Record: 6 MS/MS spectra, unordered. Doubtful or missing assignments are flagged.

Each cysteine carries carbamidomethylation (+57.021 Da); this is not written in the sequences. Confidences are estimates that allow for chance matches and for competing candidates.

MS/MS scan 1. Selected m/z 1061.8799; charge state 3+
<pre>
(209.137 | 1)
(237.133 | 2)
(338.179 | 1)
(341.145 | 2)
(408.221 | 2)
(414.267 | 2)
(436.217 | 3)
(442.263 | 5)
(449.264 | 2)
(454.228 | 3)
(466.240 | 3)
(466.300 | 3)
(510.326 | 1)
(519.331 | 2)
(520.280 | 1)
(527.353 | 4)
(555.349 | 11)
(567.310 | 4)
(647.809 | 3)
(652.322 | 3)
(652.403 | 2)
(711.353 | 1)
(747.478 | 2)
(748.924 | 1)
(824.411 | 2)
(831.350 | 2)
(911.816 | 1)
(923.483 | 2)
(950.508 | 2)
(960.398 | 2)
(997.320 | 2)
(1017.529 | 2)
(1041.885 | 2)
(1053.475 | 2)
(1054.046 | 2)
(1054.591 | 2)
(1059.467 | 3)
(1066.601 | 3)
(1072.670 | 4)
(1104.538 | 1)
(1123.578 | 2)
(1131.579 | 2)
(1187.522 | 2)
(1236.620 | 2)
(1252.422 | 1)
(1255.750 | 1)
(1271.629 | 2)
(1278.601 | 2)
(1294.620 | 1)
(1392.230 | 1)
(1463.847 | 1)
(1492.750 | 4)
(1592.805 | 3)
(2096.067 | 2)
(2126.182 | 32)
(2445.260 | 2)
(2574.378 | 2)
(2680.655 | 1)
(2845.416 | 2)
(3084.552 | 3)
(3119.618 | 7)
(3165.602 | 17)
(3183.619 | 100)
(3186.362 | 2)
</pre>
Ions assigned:
* 1592.805 = y15
* 2445.260 = y23
* 3084.552 = y28
* 237.133 = b2
* 338.179 = b3
* 466.240 = b4
* 652.322 = b5
* 1053.475 = b9
* 1294.620 = b11
* 647.809 = b11++
* 1492.750 = b13
* 923.483 = b17-NH3++
* 209.137 = a2
* 3183.619 = p
Peptide candidates:
* VHTQWSANELQVVVATVAFGM(+15.99)GIDKPDVR - 90%
Bond coverage: 10 of 28
Order taken from the database: A7-E9, L10-Q11, A15-R29

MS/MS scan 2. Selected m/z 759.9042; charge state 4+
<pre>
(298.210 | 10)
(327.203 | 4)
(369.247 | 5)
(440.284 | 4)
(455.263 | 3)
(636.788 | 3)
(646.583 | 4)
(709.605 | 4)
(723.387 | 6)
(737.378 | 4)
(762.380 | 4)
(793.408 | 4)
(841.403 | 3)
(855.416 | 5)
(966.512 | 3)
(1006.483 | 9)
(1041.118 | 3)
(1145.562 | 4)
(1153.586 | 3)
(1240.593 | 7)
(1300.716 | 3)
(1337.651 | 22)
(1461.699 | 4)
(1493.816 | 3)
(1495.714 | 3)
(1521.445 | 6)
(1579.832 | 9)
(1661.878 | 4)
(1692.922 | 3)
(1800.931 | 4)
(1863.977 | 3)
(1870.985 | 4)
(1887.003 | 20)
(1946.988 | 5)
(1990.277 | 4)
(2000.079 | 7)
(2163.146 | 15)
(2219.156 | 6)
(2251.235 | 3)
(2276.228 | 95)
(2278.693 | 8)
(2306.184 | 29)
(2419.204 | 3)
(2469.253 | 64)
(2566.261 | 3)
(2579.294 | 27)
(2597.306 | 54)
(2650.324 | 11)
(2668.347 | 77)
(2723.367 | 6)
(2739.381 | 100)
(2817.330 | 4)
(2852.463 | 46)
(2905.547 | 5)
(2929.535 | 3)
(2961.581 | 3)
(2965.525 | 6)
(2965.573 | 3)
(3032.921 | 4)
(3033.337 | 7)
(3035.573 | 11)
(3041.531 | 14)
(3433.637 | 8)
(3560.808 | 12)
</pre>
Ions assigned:
* 1006.483 = y8
* 1240.593 = y10
* 1337.651 = y11
* 1495.714 = y13
* 1863.977 = y16
* 2219.156 = y20
* 2306.184 = y21
* 1153.586 = y21++
* 2469.253 = y22
* 2597.306 = y23
* 2668.347 = y24
* 2739.381 = y25
* 2852.463 = y26
* 2965.573 = y27
* 298.210 = b3
* 369.247 = b4
* 440.284 = b5
* 841.403 = y7-H2O
* 2579.294 = y23-H2O
* 2650.324 = y24-H2O
Peptide candidates:
* ALIAAQYSGAQVRVLSAPPHFHFGQTNR - 90%
Bond coverage: 13 of 27
Order taken from the database: G9-V12, R13-L15, S16-A17, P19-H20, F21-R28

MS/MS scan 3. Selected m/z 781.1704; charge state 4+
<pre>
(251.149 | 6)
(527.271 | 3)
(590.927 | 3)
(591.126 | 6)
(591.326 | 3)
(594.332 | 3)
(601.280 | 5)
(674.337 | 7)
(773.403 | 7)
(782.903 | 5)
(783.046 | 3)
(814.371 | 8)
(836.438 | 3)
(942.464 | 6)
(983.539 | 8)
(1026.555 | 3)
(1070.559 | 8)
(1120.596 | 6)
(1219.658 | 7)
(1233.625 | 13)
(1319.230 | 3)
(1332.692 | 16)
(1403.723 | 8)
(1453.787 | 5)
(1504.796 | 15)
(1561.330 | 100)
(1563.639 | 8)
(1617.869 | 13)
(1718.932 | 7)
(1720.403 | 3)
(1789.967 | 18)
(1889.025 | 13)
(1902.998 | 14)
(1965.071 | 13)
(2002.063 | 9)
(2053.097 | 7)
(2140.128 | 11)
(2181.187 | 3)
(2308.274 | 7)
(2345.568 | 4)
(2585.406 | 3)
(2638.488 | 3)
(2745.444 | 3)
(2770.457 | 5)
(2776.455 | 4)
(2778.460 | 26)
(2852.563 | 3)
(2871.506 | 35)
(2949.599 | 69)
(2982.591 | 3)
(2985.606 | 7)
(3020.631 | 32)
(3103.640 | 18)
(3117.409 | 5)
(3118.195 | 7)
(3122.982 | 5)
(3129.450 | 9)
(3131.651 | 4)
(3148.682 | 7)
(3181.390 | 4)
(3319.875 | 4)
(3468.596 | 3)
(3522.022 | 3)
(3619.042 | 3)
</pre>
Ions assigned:
* 527.271 = y4
* 674.337 = y5
* 773.403 = y6
* 983.539 = y8
* 1120.596 = y9
* 1219.658 = y10
* 1718.932 = y15
* 1789.967 = y16
* 1889.025 = y17
* 1026.555 = y18++
* 2308.274 = y20
* 2770.457 = y24
* 2871.506 = y25
* 251.149 = b2
* 814.371 = b7
* 942.464 = b8
* 1070.559 = b9
* 1233.625 = b10
* 1332.692 = b11
* 1403.723 = b12
* 1617.869 = b14
* 1902.998 = b17
* 2002.063 = b18
* 1561.330 = p++
Peptide candidates:
* HLTGEFEKKYVATLGVEVHPLVFHTNR - 99%
Bond coverage: 15 of 26
Order taken from the database: H1-L2, G4-E7, T13-L14, G15-E17, P20-L21, H24-R27

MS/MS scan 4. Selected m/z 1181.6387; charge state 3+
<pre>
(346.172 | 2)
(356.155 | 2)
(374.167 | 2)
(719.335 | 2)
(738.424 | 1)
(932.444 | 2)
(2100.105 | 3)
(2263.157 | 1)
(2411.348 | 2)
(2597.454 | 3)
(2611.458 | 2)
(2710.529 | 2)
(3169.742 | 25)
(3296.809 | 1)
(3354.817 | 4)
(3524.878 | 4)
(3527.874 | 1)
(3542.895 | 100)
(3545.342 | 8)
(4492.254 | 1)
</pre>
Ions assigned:
* 738.424 = y7
* 2411.348 = y23
* 2611.458 = y25
* 2710.529 = y26
* 3169.742 = y30
* 3354.817 = y33
* 374.167 = b5
* 719.335 = b8
* 932.444 = b10
* 356.155 = b5-H2O
* 346.172 = a5
* 3542.895 = p
Peptide candidates:
* STGGAPTFNVTVTMTAKTLVLLMGKEGVHGGLINK - 60%

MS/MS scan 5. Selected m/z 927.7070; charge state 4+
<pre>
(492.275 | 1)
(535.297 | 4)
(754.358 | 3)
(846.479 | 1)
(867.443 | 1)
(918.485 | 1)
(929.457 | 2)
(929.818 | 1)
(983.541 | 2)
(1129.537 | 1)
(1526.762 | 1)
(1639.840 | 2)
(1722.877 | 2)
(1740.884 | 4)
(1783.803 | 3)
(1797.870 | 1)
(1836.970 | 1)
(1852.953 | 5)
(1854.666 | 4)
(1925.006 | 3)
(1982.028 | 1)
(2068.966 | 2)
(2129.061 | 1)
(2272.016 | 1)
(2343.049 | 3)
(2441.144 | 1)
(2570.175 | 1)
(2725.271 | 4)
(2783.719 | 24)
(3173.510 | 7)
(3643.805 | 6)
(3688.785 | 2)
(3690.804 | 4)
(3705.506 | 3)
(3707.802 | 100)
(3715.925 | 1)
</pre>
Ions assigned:
* 754.358 = y7
* 867.443 = y8
* 1129.537 = y10
* 1783.803 = y16
* 2068.966 = y19
* 2725.271 = y25
* 3173.510 = y29
* 1797.870 = y33++
* 535.297 = b5
* 846.479 = b8
* 983.541 = b9
* 492.275 = b9++
* 1526.762 = b14
* 1639.840 = b15
* 1740.884 = b16
* 1925.006 = b18
* 1982.028 = b19
* 2129.061 = b20
* 1722.877 = b16-H2O
* 918.485 = b17-H2O++
* 3707.802 = p
Peptide candidates:
* LGQHVPTLHPTSEELTIAGM(+15.99)TFTTFDLGGHEQAR - 90%
Bond coverage: 13 of 33
Order taken from the database: G2-V5, P6-L8, P10-E14, I17-A18, T21-T24, F25-D26, G28-R34

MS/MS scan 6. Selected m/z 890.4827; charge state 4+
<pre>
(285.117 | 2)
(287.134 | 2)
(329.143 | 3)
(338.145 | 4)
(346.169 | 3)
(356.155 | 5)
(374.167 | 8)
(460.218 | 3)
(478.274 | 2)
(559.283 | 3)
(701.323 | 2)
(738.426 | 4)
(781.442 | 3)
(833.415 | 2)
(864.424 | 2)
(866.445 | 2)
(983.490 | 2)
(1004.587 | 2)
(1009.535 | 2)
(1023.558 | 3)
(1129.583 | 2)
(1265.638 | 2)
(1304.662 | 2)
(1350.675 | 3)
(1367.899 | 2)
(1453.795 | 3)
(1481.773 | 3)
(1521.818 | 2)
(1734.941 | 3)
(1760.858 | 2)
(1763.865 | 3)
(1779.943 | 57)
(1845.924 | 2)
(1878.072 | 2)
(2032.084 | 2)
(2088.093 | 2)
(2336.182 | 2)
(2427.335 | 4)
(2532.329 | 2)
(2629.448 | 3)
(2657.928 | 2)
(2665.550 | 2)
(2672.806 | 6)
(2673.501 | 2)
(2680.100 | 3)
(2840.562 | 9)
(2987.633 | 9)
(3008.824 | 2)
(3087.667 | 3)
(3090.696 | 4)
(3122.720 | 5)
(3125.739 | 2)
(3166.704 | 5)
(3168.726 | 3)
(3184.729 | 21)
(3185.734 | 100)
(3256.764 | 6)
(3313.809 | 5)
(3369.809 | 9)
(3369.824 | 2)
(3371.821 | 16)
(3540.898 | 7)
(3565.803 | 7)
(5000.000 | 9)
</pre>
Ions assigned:
* 738.426 = y7
* 1023.558 = y10
* 2427.335 = y23
* 2840.562 = y27
* 2987.633 = y28
* 3185.734 = y30
* 3256.764 = y31
* 3313.809 = y32
* 374.167 = b5
* 1878.072 = y18-NH3
* 3168.726 = y30-NH3
* 285.117 = b4-H2O
* 356.155 = b5-H2O
* 701.323 = b8-H2O
* 346.169 = a5
* 1779.943 = p++
* 287.134 = int(TGGA)
* 460.218 = int(PTFN)
* 559.283 = int(PTFNV)
Peptide candidates:
* STGGAPTFNVTVTMTAKTLVLLM(+15.99)GKEGVHGGLINK - 30%
* STGGAPTFNVTVTM(+15.99)TAKTLVLLMGKEGVHGGLINK - 30%

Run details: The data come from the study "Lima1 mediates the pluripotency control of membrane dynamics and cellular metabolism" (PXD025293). Biological source: Mus musculus. Proteolytic enzyme: trypsin. Instrument: timsTOF Pro. Fragment m/z values are singly charged equivalents where a charge could be assigned, and as recorded otherwise.